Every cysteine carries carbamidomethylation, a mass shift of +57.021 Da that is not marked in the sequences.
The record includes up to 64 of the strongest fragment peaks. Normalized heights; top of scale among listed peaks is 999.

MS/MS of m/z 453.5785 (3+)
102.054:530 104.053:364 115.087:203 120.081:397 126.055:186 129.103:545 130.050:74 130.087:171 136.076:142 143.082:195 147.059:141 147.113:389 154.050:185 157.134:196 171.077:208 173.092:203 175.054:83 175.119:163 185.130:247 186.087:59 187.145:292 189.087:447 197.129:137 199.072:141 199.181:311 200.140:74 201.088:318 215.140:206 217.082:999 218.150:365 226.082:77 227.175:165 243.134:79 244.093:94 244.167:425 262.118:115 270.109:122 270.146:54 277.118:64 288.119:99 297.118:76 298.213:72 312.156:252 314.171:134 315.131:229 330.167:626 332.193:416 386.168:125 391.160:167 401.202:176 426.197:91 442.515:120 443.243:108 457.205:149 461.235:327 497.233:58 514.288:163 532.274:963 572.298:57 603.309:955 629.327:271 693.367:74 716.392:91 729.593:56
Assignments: 217.082 (b2) | 532.274 (y5) | 603.309 (y6) | 330.167 (b3) | 129.103 (y1-H2O) | 102.054 (immonium E) | 189.087 (a2) | 332.193 (y3) | 147.113 (y1) | 218.150 (y2) | 461.235 (y4) | 201.088 (int. AE) | 199.181 (int. LL-CO) | 312.156 (b3-H2O) | 185.130 (int. LA) | 315.131 (int. AEN) | 215.140 (int. EL-CO) | 115.087 (int. AA-CO) | 173.092 (int. AE-CO) | 157.134 (int. LA-CO) | 143.082 (int. AA) | 130.087 (y1-NH3) | 227.175 (int. LL) | 514.288 (b5) | 199.072 (b2-H2O) | 314.171 (int. LAE) | 386.168 (int. AAEN) | 244.093 (int. EN) | 716.392 (y7) | 243.134 (int. EL) | 226.082 (int. EN-H2O) | 297.118 (int. AEN-H2O) | 200.140 (y2-H2O) | 298.213 (int. LLA) | 186.087 (int. NA)
Candidate: SELLAELAAENAK
Confidence in the match: confident
Not ruled out: none in contention
PTMs: none
Intensity explained: 70%
Cleavages seen: 10 of 12
Neutral mass: 1357.714 Da

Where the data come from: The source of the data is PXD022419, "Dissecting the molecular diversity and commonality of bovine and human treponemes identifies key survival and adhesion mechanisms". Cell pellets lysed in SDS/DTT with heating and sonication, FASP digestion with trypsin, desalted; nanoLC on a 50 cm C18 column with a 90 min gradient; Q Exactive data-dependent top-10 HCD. Enzyme: trypsin. Acquired on Q Exactive.